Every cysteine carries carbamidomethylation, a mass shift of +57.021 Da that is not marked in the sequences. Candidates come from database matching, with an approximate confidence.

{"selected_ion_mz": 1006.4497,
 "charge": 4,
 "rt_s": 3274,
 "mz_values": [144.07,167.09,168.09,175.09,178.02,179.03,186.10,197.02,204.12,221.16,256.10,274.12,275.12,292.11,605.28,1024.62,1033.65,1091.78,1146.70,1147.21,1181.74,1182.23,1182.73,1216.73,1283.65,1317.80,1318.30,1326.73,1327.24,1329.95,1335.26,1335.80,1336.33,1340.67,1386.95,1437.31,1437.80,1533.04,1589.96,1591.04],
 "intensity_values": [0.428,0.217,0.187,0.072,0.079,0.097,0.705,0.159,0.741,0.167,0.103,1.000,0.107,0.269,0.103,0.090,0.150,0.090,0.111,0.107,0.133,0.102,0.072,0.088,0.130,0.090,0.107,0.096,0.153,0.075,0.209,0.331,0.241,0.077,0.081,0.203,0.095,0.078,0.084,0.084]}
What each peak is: no ion series assigned
Top hit: not identified
Neutral mass: 4021.770 Da

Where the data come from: The sample was digested using trypsin. The data were collected using HCD fragmentation. Fragment masses are of low resolution, good to about 0.5 m/z.